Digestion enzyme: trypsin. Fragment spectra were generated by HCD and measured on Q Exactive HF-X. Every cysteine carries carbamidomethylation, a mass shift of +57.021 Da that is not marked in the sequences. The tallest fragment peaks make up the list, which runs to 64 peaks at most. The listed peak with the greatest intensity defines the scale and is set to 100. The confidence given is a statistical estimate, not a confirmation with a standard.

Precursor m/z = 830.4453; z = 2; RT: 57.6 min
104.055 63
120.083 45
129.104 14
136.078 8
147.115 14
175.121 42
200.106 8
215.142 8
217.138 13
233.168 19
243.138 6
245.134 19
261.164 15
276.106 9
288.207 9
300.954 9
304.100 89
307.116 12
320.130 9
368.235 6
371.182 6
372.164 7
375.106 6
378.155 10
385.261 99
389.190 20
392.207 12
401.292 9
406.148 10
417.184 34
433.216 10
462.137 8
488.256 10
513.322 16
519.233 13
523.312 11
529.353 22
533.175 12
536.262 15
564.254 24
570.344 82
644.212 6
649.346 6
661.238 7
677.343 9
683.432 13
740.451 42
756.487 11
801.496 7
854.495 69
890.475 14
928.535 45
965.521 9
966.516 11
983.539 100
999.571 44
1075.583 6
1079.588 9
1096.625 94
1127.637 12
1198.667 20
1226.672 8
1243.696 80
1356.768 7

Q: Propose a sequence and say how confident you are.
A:
- GDMLFLENGIGQPIR | 0.99

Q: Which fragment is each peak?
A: 104.055 [Imm-M]; 120.083 [Imm-F]; 175.121 [y1]; 215.142 [LE-CO internal]; 217.138 [ML-CO internal]; 233.168 [LF-CO internal]; 243.138 [LE internal]; 245.134 [ML internal]; 261.164 [LF internal]; 276.106 [a3]; 288.207 [y2]; 304.100 [b3]; 368.235 [y3-NH3]; 385.261 [y3]; 389.190 [a4]; 392.207 [MLF internal]; 417.184 [b4]; 513.322 [y4]; 536.262 [a5]; 564.254 [b5]; 570.344 [y5]; 649.346 [a6]; 677.343 [b6]; 683.432 [y6]; 740.451 [y7]; 854.495 [y8]; 965.521 [y9-H2O]; 966.516 [y9-NH3]; 983.539 [y9]; 1096.625 [y10]; 1226.672 [y11-NH3]; 1243.696 [y11]

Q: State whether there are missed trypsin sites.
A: It has none.

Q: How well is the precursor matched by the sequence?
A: m/z calculated: 830.4298. Resulting error: +18.7 ppm.